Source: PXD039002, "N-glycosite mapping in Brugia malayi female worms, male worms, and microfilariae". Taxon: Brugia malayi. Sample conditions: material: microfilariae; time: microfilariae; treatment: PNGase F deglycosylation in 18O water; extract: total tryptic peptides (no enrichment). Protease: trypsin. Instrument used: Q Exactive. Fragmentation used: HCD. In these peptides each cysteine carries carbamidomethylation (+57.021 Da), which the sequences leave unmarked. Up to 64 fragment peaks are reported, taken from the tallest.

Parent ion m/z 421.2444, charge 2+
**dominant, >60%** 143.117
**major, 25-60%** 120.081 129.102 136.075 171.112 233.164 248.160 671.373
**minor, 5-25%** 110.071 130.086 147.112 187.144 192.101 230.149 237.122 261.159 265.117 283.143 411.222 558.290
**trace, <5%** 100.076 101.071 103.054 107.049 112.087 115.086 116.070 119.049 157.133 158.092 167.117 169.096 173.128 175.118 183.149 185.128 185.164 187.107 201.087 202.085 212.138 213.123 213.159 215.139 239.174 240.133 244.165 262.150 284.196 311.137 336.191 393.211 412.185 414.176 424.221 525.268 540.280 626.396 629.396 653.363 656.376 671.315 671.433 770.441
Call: AVLFYTK
Probability correct: 99%
Modifications: none
Bond coverage: 6 of 6
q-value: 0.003
Protein: BMA-NAP-1 (Bma-nap-1, A0A0K0J8P5)
Protein's organism: Brugia malayi
Fragment assignments:
F immonium 120.081
y1-18 129.102
y1-17 130.086
Y immonium 136.075
a2 143.117
y1 147.112
b2 171.112
int(VL-28) 185.164
int(VL) 213.159
y2-18 230.149
int(LF-28) 233.164
int(YT-28) 237.122
y2 248.160
int(LF) 261.159
int(YT) 265.117
int(FY-28) 283.143
b3 284.196
int(FY) 311.137
y5^2 336.191
y3-18 393.211
y3 411.222
int(FYT) 412.185
int(LFY) 424.221
int(LFYT) 525.268
y4-18 540.280
y4 558.290
y5-18 653.363
y5 671.373
y6 770.441